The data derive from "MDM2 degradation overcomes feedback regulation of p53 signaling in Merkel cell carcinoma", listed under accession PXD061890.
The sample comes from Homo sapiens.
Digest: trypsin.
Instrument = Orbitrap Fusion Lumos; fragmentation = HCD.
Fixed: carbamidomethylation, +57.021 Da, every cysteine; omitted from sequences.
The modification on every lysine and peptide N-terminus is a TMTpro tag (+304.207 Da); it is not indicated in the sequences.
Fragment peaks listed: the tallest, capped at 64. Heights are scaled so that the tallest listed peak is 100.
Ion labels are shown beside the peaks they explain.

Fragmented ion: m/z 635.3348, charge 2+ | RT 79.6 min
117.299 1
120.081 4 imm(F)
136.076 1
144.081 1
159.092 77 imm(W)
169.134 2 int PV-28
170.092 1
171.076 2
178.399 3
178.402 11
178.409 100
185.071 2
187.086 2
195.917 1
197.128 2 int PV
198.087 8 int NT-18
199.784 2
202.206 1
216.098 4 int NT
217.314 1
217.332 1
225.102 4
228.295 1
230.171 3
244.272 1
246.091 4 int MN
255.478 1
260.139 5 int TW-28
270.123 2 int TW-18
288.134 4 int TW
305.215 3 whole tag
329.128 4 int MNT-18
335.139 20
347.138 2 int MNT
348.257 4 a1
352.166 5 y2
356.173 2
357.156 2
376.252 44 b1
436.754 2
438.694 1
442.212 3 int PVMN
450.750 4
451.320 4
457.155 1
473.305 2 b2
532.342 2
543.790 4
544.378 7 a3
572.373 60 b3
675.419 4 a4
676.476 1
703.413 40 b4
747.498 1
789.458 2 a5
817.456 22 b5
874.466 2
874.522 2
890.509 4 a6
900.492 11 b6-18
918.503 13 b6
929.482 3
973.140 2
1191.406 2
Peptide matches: {"APVMNTWF": "very strong, 98%"}
Calculated mass: 1268.6548 Da
Mass error: +0.2 ppm
Neutral mass: 1268.655 Da
Order not fixed by the main ion series: W7-F8